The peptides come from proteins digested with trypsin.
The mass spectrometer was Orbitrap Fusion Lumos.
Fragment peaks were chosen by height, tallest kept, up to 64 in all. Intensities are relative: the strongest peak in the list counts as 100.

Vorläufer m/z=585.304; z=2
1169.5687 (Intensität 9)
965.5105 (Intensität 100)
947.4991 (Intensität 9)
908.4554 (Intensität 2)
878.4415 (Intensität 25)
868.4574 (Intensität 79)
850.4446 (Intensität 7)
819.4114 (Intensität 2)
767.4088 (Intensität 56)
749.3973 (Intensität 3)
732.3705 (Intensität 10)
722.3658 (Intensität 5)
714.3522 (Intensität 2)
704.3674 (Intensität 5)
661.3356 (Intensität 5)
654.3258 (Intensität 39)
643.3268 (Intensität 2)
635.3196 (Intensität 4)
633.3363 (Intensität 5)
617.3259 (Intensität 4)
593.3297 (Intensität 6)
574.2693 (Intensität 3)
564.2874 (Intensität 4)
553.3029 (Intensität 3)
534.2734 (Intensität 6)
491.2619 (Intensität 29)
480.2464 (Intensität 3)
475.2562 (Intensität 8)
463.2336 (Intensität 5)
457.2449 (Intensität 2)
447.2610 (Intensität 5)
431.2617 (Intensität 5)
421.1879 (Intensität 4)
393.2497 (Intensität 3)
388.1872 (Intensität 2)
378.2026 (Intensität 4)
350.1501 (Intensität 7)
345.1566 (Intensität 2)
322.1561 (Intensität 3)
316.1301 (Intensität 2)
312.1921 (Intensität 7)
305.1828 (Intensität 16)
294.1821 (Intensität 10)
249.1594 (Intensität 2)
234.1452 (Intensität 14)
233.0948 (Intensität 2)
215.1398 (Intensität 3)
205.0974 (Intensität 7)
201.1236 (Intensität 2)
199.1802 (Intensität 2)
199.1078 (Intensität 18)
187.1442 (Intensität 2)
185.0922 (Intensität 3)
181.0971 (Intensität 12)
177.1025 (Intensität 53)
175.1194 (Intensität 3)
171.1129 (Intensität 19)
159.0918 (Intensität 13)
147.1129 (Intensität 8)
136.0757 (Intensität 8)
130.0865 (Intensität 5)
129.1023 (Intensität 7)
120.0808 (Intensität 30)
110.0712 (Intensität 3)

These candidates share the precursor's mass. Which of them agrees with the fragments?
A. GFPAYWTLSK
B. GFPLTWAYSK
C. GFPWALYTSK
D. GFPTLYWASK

GFPTLYWASK, candidate D. Count of matched b and y ions: 5 for A, 6 for B, 5 for C and 9 for D.

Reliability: 99%
Assignments:
m/z 965.5105: y8
m/z 868.4574: y7
m/z 767.4088: y6
m/z 177.1025: a2
m/z 654.3258: y5
m/z 120.0808: immonium F
m/z 491.2619: y4
m/z 171.1129: internal-PT-CO
m/z 199.1078: internal-PT
m/z 305.1828: y3
m/z 234.1452: y2
m/z 159.0918: immonium W
m/z 181.0971: internal-PT-H2O
m/z 294.1821: internal-PTL-H2O
m/z 732.3705: internal-PTLYWA
m/z 947.4991: y8-H2O
m/z 147.1129: y1
m/z 136.0757: immonium Y
m/z 475.2562: internal-PTLY
m/z 850.4446: y7-H2O
m/z 312.1921: internal-PTL
m/z 129.1023: y1-H2O
m/z 205.0974: b2
m/z 350.1501: internal-YW
m/z 534.2734: internal-LYWA
m/z 463.2336: internal-LYW
m/z 661.3356: b6-H2O
m/z 130.0865: y1-NH3
m/z 378.2026: internal-TLY
m/z 421.1879: internal-YWA
m/z 215.1398: internal-TL
m/z 322.1561: internal-YW-CO
m/z 749.3973: y6-H2O
m/z 187.1442: internal-TL-CO
m/z 345.1566: internal-WAS